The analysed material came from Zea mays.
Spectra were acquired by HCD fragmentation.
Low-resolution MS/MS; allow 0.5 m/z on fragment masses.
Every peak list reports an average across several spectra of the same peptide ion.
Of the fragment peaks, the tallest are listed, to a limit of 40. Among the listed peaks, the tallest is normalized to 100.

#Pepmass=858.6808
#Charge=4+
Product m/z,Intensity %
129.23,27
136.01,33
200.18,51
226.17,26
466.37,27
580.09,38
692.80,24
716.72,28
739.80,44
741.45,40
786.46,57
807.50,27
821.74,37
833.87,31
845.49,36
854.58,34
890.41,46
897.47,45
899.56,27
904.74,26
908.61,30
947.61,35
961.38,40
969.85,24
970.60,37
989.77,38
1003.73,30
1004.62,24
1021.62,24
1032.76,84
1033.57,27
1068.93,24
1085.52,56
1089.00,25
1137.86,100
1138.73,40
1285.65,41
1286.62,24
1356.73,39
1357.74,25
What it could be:
1. NITHANGVTIHPAGLELSLHASIDALGSC(+57.02)YGDK 90%
Molecular formula: C148H235N43O49S
Monoisotopic mass: 3430.6940 Da
Protein's organism: Zea mays
Residues whose order the peaks leave open: N1-I2, T3-H4, A5-V8, A13-L19, S22-I23, G27-K33
Fragment matches: 129.23 = y1-H2O | 136.01 = Y immonium | 200.18 = a2 | 466.37 = b4 | 580.09 = b11(2+) | 692.80 = b14(2+) or b20(3+) | 716.72 = b21(3+) | 786.46 = y7 | 807.50 = b8 | 821.74 = b24(3+) | 845.49 = b25(3+) | 854.58 = parent-H2O(4+) | 899.56 = y8 | 908.61 = b9 | 961.38 = b19-H2O(2+) | 969.85 = b19(2+) | 970.60 = y9 | 989.77 = y29(3+) | 1021.62 = b10 | 1068.93 = y31(3+) | 1085.52 = y10 | 1089.00 = y21(2+) | 1137.86 = y22(2+) | 1285.65 = y12 | 1286.62 = y12 iso1 | 1356.73 = y13 | 1357.74 = y13 iso1